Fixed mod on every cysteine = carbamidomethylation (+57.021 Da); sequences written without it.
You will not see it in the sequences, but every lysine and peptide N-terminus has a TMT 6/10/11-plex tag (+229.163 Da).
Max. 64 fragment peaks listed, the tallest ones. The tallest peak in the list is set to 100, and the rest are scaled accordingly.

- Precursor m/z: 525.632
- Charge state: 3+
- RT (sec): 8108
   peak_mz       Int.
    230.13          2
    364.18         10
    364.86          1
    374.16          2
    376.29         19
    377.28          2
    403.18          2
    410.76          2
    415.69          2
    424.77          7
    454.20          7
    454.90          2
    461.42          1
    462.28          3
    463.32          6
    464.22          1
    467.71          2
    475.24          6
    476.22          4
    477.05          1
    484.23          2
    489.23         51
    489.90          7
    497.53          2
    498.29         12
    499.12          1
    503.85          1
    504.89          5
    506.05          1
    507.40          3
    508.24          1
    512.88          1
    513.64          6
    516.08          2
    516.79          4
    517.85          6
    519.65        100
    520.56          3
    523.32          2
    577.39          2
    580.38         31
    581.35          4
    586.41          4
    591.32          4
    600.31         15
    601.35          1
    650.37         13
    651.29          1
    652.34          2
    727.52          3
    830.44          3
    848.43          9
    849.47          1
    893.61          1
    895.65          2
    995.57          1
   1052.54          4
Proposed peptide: FCLPTFGFK (firm, 99%)
Chemical formula: C71[13C]8H117N13[15N]2O16S
Monoisotopic mass: 1573.8733 Da
Intensity explained: 51%
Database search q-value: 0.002
From protein: Integrin beta-6 (ITGB6, P18564)
Position in protein: 203-211
Species: Homo sapiens
Specificity: one end was not made by the enzyme
Peak assignments:
* 376.29 = y1
* 580.38 = y3
* 727.52 = y4
* 364.18 = y4++
* 463.32 = y6++
* 377.28 = b1
* 650.37 = b3
* 848.43 = b5
* 424.77 = b5++
* 995.57 = b6
* 498.29 = b6++
* 1052.54 = b7
* 830.44 = b5-H2O
* 415.69 = b5-H2O++
* 489.23 = b6-H2O++
* 517.85 = b7-H2O++
* 600.31 = b8++ or y8++
* 581.35 = y3 isotope
* 651.29 = b3 isotope
* 849.47 = b5 isotope

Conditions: The biological source of the sample is Homo sapiens. Experimental condition: fraction: 17. Digest: trypsin. Instrument: Orbitrap Fusion Lumos, CID. MS2 resolution: low (0.5 m/z tolerance).